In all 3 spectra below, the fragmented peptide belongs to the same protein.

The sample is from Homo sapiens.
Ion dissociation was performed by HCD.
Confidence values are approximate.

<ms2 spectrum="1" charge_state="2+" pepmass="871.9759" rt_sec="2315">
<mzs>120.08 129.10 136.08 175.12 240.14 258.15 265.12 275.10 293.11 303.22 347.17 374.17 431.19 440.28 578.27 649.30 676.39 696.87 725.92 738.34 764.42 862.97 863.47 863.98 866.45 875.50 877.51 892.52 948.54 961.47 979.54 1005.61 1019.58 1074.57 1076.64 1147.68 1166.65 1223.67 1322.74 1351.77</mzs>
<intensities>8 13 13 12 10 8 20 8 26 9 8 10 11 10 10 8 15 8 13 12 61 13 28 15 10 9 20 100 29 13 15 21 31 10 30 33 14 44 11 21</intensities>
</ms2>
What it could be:
#1 KEYVGFAALPNQLHR (0.99)
Labelled peaks:
y6	764.42
y11	1223.67
y9	1019.58
y8	948.54
parent-NH3²⁺	863.47
int. EY	293.11
y7	877.51
int. EY-CO	265.12
b9	979.54
y10	1166.65
parent-H2O²⁺	862.97
imm. Y	136.08
y1	175.12
y12	1322.74
b2-H2O	240.14
b8	866.45
b2	258.15
imm. F	120.08
int. EY-H2O	275.10
int. GFAA	347.17

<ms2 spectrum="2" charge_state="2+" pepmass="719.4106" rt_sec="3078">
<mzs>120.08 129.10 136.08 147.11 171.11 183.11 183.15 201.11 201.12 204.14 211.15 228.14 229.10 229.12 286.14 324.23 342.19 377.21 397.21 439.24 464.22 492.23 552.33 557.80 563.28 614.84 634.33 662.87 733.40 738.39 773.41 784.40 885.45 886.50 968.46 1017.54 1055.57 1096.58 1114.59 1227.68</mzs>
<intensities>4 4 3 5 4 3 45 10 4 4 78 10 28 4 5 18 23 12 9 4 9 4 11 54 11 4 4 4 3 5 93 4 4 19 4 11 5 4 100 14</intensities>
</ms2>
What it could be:
#1 IPLPMLPLADTEK (0.99)
Labelled peaks:
y10	1114.59
y7	773.41
b2	211.15
y10²⁺	557.80
a2	183.15
int. PM	229.10
int. LPM	342.19
y8	886.50
b3	324.23
y11	1227.68
y3	377.21
y9	1017.54
b5	552.33
int. PM-CO	201.11
int. PLAD	397.21
y1	147.11
y1-H2O	129.10
int. PLPM	439.24
y12²⁺	662.87
y4	492.23
y10-H2O	1096.58

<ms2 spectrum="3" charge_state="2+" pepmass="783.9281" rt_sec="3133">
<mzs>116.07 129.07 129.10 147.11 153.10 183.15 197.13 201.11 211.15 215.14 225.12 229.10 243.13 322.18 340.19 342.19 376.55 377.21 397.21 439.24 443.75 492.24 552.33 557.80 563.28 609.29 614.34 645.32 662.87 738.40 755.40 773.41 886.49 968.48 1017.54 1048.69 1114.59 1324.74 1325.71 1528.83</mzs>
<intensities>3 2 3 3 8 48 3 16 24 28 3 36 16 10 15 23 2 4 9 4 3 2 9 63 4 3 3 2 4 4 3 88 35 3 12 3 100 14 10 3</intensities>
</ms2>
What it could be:
#1 EIPLPMLPLADTEK (0.99)
Labelled peaks:
y10	1114.59
y7	773.41
y10²⁺	557.80
int. IP-CO	183.15
int. PM	229.10
y8	886.49
a2	215.14
int. IP	211.15
int. LPM	342.19
int. PM-CO	201.11
b2	243.13
b3	340.19
y12	1324.74
y9	1017.54
b3-H2O	322.18
int. PLAD	397.21
int. PLPML	552.33
y5	563.28
int. PLPM	439.24
y3	377.21
y12²⁺	662.87
y1	147.11
y11²⁺	614.34
y7-H2O	755.40
y1-H2O	129.10
b2-H2O	225.12
y8²⁺	443.75
y4	492.24

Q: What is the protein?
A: Septin-1 (SEPTIN1, Q8WYJ6).

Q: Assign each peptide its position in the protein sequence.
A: KEYVGFAALPNQLHR (8-22), EIPLPMLPLADTEK (323-336), IPLPMLPLADTEK (324-336).

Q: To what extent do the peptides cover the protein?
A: Coverage = 29/372 residues = 8%.